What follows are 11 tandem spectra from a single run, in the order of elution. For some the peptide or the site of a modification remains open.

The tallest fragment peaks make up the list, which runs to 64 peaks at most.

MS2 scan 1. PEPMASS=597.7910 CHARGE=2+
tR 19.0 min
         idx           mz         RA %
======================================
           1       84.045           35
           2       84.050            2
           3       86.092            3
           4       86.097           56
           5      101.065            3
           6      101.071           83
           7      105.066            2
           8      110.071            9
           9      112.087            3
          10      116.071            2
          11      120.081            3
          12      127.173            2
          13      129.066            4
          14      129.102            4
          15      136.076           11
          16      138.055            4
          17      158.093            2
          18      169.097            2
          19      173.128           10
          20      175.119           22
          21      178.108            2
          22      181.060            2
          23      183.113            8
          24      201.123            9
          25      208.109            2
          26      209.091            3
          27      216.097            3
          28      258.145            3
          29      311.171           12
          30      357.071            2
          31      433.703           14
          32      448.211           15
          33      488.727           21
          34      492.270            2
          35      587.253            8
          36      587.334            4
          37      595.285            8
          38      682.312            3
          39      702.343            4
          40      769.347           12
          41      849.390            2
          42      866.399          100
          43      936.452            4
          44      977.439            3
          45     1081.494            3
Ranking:
- LSQPSSFGTDR, 99%
PTMs: none | Intensity explained: 83% | Backbone bonds with an ion: 8 of 10 | Protein's organism: Caulobacter vibrioides
Assignments:
175.119,y1
448.211,y4
595.285,y5
682.312,y6
769.347,y7
866.399,y8
433.703,y8(2+)
1081.494,y10
201.123,b2
158.093,y1-NH3
977.439,y9-NH3
488.727,y9-H2O(2+)
183.113,b2-H2O
311.171,b3-H2O
173.128,a2
216.097,internal SQ
84.045,Imm-Q-NH3
86.097,Imm-L/I
101.071,Imm-Q
112.087,Imm-R-NH3
120.081,Imm-F

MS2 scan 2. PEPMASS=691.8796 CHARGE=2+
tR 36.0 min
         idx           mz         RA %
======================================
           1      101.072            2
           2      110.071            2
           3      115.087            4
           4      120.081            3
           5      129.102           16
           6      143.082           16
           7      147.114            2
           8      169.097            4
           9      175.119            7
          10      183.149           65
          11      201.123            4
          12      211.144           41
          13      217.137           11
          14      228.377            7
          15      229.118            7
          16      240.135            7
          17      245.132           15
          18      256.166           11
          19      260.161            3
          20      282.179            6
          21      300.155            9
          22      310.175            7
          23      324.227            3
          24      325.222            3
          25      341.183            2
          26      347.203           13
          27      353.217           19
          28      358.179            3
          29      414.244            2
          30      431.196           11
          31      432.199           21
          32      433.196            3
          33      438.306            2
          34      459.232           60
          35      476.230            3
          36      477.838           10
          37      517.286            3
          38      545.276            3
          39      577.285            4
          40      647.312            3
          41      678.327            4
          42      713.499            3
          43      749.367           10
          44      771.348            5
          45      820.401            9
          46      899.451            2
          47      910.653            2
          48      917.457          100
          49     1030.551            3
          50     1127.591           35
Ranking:
- AALPIPAATTEAEK, 99%
PTMs: none | Intensity explained: 73% | Backbone bonds with an ion: 10 of 13 | Protein's organism: Caulobacter vibrioides
Assignments:
147.114,y1
476.230,y4
577.285,y5
678.327,y6
749.367,y7
820.401,y8
917.457,y9
459.232,y9(2+)
1030.551,y10
1127.591,y11
143.082,b2
256.166,b3
353.217,b4
129.102,y1-H2O
899.451,y9-H2O
115.087,a2
325.222,a4
169.097,internal PA
183.149,internal LP-CO
211.144,internal LP
240.135,internal PAA
282.179,internal ALP
324.227,internal LPI
341.183,internal PAAT

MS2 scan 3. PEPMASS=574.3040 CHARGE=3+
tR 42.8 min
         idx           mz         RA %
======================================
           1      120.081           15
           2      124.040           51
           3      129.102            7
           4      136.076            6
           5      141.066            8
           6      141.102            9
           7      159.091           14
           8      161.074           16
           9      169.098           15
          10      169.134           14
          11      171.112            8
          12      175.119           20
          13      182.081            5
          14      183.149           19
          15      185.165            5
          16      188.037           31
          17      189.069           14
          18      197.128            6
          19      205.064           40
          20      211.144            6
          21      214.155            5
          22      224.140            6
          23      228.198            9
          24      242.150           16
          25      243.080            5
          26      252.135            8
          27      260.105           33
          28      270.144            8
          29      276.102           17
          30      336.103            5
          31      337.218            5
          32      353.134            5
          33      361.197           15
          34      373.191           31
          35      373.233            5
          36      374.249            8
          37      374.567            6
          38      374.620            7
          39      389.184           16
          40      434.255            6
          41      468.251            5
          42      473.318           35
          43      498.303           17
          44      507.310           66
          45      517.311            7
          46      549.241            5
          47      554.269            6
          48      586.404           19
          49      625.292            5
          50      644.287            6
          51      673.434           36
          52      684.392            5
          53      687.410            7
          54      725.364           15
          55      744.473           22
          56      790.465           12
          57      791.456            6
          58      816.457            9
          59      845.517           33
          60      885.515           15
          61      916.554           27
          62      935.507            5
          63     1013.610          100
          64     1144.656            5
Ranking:
- GM[Oxidation]MQLMPATASLVARK, 90%
- GMM[Oxidation]QLMPATASLVARK, 10%
PTMs: oxidation on M2 | Intensity explained: 58% | Backbone bonds with an ion: 11 of 15 | Protein's organism: Caulobacter vibrioides
Assignments (top candidate):
374.249,y3
473.318,y4
586.404,y5
673.434,y6
337.218,y6(2+)
744.473,y7
845.517,y8
916.554,y9
1013.610,y10
507.310,y10(2+)
1144.656,y11
205.064,b2
336.103,b3
129.102,y1-H2O
498.303,y10-H2O(2+)
684.392,y13-H2O(2+)
141.066,b2-CH4SO
644.287,b6-CH4SO
141.102,internal PA-CO
169.098,internal PA
171.112,internal VA
214.155,internal QL-CO
242.150,internal QL
252.135,internal PAT-H2O
260.105,internal MQ
270.144,internal PAT
373.191,internal MQL

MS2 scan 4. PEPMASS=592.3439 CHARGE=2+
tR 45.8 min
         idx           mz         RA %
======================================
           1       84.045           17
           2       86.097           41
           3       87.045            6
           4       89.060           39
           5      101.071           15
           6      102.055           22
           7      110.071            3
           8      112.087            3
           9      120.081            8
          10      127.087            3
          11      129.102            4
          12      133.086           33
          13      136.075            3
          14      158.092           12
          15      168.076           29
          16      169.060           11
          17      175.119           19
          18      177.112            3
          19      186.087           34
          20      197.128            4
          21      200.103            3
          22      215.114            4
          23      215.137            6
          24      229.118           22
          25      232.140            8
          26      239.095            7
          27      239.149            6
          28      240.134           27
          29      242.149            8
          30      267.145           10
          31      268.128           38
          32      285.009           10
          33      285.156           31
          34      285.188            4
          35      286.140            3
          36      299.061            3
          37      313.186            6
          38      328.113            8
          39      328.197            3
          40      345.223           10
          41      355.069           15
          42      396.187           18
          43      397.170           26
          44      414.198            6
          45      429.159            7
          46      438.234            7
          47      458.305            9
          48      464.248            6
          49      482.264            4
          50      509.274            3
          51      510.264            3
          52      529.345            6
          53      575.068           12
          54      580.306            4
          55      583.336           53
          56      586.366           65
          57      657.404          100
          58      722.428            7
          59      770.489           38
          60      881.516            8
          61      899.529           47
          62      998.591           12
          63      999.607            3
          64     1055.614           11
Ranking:
- QGVEIAGAILGR, 99%
PTMs: none | Intensity explained: 76% | Backbone bonds with an ion: 11 of 11 | Protein's organism: Caulobacter vibrioides
Assignments:
175.119,y1
232.140,y2
345.223,y3
458.305,y4
529.345,y5
586.366,y6
657.404,y7
770.489,y8
899.529,y9
998.591,y10
1055.614,y11
186.087,b2
285.156,b3
414.198,b4
215.114,y2-NH3
328.197,y3-NH3
881.516,y9-H2O
168.076,b2-H2O
169.060,b2-NH3
267.145,b3-H2O
268.128,b3-NH3
396.187,b4-H2O
397.170,b4-NH3
509.274,b5-H2O
580.306,b6-H2O
101.071,a1
158.092,a2
583.336,parent-H2O(2+)
200.103,internal AGA
229.118,internal VE
242.149,internal IAG
286.140,internal GVE
313.186,internal IAGA
84.045,Imm-E-H2O
86.097,Imm-L/I
102.055,Imm-E
112.087,Imm-R-NH3

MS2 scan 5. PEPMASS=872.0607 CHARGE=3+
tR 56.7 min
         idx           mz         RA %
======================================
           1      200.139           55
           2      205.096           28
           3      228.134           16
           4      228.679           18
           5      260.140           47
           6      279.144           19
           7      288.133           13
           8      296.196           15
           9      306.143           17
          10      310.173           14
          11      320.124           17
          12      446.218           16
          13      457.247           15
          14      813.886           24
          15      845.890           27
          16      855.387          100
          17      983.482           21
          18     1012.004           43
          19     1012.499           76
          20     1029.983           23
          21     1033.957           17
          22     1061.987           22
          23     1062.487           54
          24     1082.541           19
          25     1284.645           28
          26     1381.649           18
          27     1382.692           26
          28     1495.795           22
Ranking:
- FGTWGFDLSGM[Oxidation]DTTVKPGEDFYK, 90%
PTMs: oxidation on M11 | Intensity explained: 54% | Backbone bonds with an ion: 10 of 22 | Protein's organism: Caulobacter vibrioides
Assignments:
310.173,y2
457.247,y3
855.387,y7
983.482,y8
1082.541,y9
1284.645,y11
845.890,y15(2+)
1061.987,y19(2+)
205.096,b2
306.143,b3
1381.649,y12-H2O
813.886,y15-CH4SO(2+)
1029.983,y19-CH4SO(2+)
288.133,b3-H2O
320.124,internal GFD
1062.487,y19(2+) M+1

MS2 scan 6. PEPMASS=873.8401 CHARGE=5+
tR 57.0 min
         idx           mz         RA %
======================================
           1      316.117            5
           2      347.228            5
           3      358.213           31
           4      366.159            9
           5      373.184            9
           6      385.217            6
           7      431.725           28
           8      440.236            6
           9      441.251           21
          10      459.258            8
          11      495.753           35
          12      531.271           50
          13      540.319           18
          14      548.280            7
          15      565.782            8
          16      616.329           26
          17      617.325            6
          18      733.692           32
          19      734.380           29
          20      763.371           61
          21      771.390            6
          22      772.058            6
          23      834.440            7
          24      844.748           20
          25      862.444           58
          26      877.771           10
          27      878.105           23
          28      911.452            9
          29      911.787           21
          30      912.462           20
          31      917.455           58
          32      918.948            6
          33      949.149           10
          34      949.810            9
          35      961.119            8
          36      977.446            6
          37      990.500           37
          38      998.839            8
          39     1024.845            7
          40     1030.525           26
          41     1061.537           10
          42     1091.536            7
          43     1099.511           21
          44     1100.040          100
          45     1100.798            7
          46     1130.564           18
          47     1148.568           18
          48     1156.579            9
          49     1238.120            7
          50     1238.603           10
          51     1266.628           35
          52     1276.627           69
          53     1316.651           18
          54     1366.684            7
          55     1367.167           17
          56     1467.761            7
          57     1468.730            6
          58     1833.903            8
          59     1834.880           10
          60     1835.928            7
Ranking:
- RLDYSQVQASQPFLTVGYIPMHPGPDGIRPAPMEPGDVTK, 90%
PTMs: none | Intensity explained: 81% | Backbone bonds with an ion: 19 of 39 | Protein's organism: Caulobacter vibrioides
Assignments:
347.228,y3
616.329,y6
373.184,y7(2+)
1467.761,y14
734.380,y14(2+)
1833.903,y18
917.455,y18(2+)
1100.040,y21(2+)
733.692,y21(3+)
1156.579,y22(2+)
771.390,y22(3+)
1238.120,y23(2+)
877.771,y25(3+)
1366.684,y26(2+)
911.452,y26(3+)
949.149,y27(3+)
1030.525,y29(3+)
385.217,b3
548.280,b4
763.371,b6
862.444,b7
431.725,b7(2+)
990.500,b8
495.753,b8(2+)
1061.537,b9
531.271,b9(2+)
1148.568,b10
1276.627,b11
1266.628,b22(2+)
844.748,b22(3+)
1091.536,y21-NH3(2+)
1130.564,b10-H2O
565.782,b10-H2O(2+)
834.440,a7
358.213,internal PFL
366.159,internal PMH
459.258,internal PFLT
878.105,y25(3+) M+1
911.787,y26(3+) M+1

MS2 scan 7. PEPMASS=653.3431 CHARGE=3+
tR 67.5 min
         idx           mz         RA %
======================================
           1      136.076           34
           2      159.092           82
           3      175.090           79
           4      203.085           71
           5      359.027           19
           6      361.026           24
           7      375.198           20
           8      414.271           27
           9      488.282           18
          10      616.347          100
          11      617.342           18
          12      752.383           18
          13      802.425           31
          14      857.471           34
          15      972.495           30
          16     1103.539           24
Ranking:
- IGADPLGGAAVAYWGAIAER, 90%
PTMs: none | Intensity explained: 48% | Backbone bonds with an ion: 5 of 19 | Protein's organism: Caulobacter vibrioides
Assignments:
375.198,y3
488.282,y4
616.347,y6
802.425,y7
752.383,b9
136.076,Imm-Y
159.092,Imm-W
Probable second peptide in the scan: MAMDSLQDPVAK, 2+, precursor 653.31. Ions: b2 203.085, y4 414.271, y8 857.471, y9 972.495, y10 1103.539

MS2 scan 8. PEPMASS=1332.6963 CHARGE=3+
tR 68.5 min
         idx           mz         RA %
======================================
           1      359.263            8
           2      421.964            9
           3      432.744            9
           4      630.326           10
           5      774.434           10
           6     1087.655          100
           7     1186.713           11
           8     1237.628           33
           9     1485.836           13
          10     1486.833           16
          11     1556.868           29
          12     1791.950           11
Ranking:
- NDGLNIRAPQGTPVLSSADGEIAYAGNQVPTFGNLVLVK, 60%
Assignments:
359.263,y3
1087.655,y10
1186.713,y11
1485.836,y14
1556.868,y15
1237.628,b12
1791.950,b18
630.326,internal PTFGNL
1486.833,y14 M+1

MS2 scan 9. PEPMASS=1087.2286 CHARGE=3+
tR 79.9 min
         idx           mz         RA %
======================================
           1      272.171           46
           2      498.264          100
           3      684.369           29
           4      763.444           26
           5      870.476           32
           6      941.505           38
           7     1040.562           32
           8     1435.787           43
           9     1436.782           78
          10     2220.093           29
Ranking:
- ASASLLDQVMVEAYGSTTPLNAVASVSVPEPR, 60%
Assignments:
272.171,y2
498.264,y4
684.369,y6
870.476,y8
941.505,y9
1040.562,y10
1435.787,y14
2220.093,b22

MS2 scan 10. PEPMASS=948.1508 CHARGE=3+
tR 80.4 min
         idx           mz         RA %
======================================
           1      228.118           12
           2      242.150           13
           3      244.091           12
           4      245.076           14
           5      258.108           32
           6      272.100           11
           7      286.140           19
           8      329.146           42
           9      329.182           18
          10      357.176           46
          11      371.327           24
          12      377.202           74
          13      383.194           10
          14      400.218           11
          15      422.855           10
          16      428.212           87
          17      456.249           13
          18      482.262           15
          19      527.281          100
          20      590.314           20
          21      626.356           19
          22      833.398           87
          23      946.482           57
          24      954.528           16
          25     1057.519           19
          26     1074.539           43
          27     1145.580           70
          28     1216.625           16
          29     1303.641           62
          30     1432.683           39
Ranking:
- VADAAVVGSALVDEIESAAQLNENVTEK, 99%
PTMs: none | Intensity explained: 91% | Backbone bonds with an ion: 15 of 27 | Protein's organism: Caulobacter vibrioides
Assignments:
377.202,y3
590.314,y5
833.398,y7
946.482,y8
1074.539,y9
1145.580,y10
1216.625,y11
1303.641,y12
1432.683,y13
286.140,b3
357.176,b4
428.212,b5
527.281,b6
626.356,b7
954.528,b11
1057.519,y9-NH3
329.182,a4
400.218,a5
242.150,internal QL
244.091,internal NE
245.076,internal DE
258.108,internal ADA
329.146,internal ADAA

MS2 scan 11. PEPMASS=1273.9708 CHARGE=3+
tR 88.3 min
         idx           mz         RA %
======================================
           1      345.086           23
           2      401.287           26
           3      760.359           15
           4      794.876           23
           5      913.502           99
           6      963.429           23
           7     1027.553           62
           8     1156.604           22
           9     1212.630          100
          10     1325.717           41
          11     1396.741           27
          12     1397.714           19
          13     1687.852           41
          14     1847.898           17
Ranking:
- MIAWFGGAEPVTAEGAMALASAYQAIGQNPQATDLIR, 60%
Assignments:
401.287,y3
913.502,y8
1027.553,y9
1212.630,y11
1325.717,y12
1396.741,y13
1687.852,y15
963.429,b9

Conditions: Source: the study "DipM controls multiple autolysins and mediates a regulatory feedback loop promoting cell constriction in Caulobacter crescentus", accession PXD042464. The sample was sourced from Caulobacter vibrioides. Experimental condition: strain: NA1000 derivative; material: cells; extract: anti-FLAG co-immunoprecipitation after formaldehyde crosslinking. Proteins were subjected to digestion with trypsin. Data were collected with HCD fragmentation on Q Exactive Plus.